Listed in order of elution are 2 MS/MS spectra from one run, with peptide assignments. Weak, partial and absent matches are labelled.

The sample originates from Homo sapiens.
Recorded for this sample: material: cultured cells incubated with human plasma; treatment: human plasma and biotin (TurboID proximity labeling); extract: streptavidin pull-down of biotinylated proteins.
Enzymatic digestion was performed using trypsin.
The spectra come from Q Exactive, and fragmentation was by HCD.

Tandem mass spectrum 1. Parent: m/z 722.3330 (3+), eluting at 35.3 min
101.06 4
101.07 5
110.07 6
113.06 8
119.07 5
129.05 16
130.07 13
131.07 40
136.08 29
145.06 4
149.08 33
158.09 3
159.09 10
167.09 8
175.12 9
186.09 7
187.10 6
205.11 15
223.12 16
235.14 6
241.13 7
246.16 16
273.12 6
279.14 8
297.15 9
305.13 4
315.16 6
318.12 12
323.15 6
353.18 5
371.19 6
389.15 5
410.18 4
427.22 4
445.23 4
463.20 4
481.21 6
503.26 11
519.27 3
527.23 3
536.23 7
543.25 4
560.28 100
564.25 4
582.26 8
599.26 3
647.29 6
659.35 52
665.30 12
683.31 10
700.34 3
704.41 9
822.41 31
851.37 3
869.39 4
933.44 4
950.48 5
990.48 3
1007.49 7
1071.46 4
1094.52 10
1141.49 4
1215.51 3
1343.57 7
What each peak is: nothing assigned
Matches: none found

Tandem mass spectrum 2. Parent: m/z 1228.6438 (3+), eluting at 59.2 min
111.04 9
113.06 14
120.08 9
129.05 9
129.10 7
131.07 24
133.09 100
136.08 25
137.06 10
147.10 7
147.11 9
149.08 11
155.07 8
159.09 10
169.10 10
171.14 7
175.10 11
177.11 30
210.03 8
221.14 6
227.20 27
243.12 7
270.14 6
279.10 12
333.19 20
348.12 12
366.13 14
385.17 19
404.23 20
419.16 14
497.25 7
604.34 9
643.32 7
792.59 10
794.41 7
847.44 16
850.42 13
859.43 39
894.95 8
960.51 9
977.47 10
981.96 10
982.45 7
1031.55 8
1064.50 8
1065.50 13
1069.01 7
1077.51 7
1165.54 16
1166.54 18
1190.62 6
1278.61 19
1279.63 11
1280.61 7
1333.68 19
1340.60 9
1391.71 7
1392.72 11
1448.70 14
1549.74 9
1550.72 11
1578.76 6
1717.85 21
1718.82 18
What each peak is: nothing assigned
Matches: no reliable match